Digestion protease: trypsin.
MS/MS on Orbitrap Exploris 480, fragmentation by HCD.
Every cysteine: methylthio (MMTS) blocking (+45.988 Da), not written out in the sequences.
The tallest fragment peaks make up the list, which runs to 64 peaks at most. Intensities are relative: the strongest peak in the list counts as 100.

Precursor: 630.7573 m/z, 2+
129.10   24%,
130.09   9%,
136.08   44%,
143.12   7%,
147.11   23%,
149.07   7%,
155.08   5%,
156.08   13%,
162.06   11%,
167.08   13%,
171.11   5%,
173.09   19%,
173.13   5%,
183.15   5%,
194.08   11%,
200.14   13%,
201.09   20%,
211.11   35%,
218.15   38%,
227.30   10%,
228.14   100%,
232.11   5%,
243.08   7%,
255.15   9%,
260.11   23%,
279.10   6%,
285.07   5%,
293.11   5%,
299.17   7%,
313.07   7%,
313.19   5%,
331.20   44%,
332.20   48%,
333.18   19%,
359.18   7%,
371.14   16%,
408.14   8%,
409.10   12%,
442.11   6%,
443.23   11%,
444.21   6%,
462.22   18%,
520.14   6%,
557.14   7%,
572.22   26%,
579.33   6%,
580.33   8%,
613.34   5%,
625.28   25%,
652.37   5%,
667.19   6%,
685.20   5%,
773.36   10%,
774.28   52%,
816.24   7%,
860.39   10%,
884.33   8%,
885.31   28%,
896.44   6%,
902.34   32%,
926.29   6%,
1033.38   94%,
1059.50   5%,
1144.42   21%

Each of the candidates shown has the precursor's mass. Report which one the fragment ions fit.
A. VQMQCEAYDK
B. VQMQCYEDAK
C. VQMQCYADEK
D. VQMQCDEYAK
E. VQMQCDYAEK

B
How many b and y ions match? 7 for A, 10 for B, 8 for C, 8 for D and 7 for E.

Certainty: very strong, 99%
Fragment matches: 147.11 -> y1+ | 218.15 -> y2+ | 333.18 -> y3+ | 462.22 -> y4+ | 625.28 -> y5+ | 774.28 -> y6+ | 902.34 -> y7+ | 1033.38 -> y8+ | 228.14 -> b2+ | 359.18 -> b3+ | 129.10 -> y1-H2O+ | 130.09 -> y1-NH3+ | 444.21 -> y4-H2O+ | 884.33 -> y7-H2O+ | 885.31 -> y7-NH3+ | 1144.42 -> y9-NH3+ | 572.22 -> y9-H2O++ | 211.11 -> b2-NH3+ | 200.14 -> a2+ | 232.11 -> internal QM-CO | 260.11 -> internal QM | 285.07 -> internal CY-CO | 293.11 -> internal YE | 313.07 -> internal CY | 408.14 -> internal YED | 409.10 -> internal MQC | 442.11 -> internal CYE | 557.14 -> internal CYED | 136.08 -> Y immonium